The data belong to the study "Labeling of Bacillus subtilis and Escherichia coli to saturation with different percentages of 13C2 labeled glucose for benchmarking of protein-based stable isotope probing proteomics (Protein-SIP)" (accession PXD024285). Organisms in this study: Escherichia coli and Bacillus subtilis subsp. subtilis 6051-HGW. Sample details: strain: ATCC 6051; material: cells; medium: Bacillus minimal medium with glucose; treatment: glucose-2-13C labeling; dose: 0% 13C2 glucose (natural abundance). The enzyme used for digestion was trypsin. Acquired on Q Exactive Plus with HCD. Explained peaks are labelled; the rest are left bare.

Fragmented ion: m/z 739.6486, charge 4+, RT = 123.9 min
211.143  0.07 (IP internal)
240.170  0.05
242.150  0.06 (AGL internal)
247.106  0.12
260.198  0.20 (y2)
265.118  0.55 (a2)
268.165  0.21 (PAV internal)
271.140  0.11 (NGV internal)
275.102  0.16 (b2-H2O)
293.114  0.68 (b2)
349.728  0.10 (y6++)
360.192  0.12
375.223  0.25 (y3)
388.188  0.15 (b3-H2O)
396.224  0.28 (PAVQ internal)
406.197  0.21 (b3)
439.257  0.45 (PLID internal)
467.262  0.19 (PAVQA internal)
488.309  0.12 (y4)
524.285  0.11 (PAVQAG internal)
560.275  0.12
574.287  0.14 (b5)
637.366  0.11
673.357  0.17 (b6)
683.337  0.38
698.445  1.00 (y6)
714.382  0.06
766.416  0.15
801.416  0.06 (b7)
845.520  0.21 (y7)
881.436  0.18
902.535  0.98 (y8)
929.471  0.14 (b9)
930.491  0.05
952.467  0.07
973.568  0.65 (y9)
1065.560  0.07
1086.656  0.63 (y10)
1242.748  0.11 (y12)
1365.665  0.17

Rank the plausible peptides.
EYIPAVQAGLEDALENGVLAGFPLIDIK, firm, 99%